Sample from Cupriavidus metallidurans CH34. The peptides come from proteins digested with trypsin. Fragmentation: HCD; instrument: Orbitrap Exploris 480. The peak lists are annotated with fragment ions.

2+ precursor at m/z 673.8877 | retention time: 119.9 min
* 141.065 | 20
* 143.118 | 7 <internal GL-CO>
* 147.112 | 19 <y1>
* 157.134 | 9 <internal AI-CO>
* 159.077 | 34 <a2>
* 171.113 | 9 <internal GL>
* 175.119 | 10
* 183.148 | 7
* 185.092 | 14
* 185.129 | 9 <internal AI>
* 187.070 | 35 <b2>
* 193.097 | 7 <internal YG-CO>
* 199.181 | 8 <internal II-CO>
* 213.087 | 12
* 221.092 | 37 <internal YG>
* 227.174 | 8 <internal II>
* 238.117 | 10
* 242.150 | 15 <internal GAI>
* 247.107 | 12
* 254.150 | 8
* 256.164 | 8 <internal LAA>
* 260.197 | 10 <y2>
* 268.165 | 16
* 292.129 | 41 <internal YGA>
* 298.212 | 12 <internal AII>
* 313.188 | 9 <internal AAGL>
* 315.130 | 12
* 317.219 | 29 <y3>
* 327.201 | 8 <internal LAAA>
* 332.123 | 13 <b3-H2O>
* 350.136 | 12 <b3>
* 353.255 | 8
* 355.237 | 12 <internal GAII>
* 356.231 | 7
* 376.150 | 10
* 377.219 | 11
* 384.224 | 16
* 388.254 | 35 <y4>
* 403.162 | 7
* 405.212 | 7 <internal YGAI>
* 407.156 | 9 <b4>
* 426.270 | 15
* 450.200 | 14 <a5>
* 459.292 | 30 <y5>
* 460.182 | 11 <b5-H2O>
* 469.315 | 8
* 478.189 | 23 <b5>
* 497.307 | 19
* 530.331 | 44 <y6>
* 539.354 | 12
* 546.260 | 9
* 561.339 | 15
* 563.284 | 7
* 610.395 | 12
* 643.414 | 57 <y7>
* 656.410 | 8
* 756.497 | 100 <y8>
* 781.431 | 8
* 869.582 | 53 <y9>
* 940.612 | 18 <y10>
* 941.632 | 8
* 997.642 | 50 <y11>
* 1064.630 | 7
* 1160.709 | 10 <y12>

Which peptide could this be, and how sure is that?
GEYGAIILAAAGLK
Assignment confidence: high, 99%

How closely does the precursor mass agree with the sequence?
With a calculated m/z of 673.8876, the error comes to +0.2 ppm.

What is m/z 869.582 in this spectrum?
m/z 869.582 is y9: the last 9 residues (IILAAAGLK), charge 1+.

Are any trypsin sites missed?
None.